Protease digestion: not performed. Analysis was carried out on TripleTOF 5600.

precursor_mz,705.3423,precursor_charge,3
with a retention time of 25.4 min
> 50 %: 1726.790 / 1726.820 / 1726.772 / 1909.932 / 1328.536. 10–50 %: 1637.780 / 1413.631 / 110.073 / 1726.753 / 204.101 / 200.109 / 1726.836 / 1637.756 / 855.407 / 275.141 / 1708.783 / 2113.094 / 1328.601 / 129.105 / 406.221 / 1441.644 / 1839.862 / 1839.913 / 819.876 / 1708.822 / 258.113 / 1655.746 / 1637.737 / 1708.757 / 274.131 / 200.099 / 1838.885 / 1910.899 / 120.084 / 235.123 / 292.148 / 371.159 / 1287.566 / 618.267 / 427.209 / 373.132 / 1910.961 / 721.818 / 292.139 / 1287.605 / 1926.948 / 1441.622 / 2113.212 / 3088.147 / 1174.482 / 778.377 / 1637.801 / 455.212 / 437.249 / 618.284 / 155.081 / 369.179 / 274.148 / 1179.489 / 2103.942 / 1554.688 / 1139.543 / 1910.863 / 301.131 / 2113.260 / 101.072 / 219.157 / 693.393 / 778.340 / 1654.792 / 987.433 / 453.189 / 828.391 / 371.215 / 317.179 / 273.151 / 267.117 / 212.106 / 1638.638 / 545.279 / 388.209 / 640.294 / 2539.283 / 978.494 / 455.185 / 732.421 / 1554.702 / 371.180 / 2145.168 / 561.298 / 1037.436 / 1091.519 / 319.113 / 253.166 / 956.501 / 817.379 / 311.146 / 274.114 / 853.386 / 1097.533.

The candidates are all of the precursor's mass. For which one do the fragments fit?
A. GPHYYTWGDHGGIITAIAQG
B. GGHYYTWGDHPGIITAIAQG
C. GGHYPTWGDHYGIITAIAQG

A, GPHYYTWGDHGGIITAIAQG. Matching b and y ions: 13 for A, 10 for B and 9 for C.

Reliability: 99%
Peak assignments:
101.072: Imm-Q
110.073: Imm-H
155.081: b(2)
204.101: y(2)
258.113: y(3)-NH3
274.131: b(3)-H2O
292.139: b(3)
427.209: a(4)
455.212: b(4)
618.267: b(5)
828.391: b(15)++
1328.536: b(12)
1413.631: a(13)
1441.622: b(13)
1554.702: b(14)
1637.756: b(15)-H2O
1655.746: b(15)
1708.783: b(16)-H2O
1726.790: b(16)
1839.862: b(17)
1910.899: b(18)